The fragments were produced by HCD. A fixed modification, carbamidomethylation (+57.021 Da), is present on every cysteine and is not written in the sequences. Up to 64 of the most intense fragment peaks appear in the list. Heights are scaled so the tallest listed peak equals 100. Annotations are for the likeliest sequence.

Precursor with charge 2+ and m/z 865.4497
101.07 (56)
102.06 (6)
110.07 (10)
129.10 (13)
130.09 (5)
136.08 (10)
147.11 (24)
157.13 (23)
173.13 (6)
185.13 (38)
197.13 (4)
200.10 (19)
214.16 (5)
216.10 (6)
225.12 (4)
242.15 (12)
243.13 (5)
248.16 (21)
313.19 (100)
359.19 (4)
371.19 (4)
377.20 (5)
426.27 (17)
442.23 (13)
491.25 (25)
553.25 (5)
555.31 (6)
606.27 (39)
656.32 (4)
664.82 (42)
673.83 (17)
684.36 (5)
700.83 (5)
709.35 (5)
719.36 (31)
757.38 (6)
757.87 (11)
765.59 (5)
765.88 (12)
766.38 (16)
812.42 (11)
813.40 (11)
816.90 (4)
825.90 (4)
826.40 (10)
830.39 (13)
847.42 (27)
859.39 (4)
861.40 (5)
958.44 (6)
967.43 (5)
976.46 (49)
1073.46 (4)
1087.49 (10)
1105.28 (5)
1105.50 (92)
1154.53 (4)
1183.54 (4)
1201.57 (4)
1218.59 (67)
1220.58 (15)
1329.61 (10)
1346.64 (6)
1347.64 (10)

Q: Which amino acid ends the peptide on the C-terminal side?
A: Lysine [K].

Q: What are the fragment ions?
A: 147.11: y1 | 248.16: y2 | 377.20: y3 | 491.25: y4 | 606.27: y5 | 719.36: y6 | 847.42: y7 | 976.46: y8 | 1105.50: y9 | 553.25: y9^2+ | 1218.59: y10 | 1346.64: y11 | 673.83: y11^2+ | 709.35: y12^2+ | 765.88: y13^2+ | 129.10: y1-H2O | 130.09: y1-NH3 | 359.19: y3-H2O | 830.39: y7-NH3 | 958.44: y8-H2O | 1087.49: y9-H2O | 1201.57: y10-NH3 | 1329.61: y11-NH3 | 664.82: y11-H2O^2+ | 700.83: y12-NH3^2+ | 757.38: y13-NH3^2+ | 157.13: internal IA-CO | 185.13: internal IA | 200.10: internal AQ | 214.16: internal QL-CO | 225.12: internal LE-H2O | 242.15: internal QL | 243.13: internal LE | 313.19: internal IAQ | 371.19: internal QLE | 426.27: internal IAQL | 442.23: internal AQLE | 101.07: immonium Q | 102.06: immonium E | 766.38: y13^2+ isotope

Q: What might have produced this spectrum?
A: AKIAQLEEQLDNETK (near certain, 99%)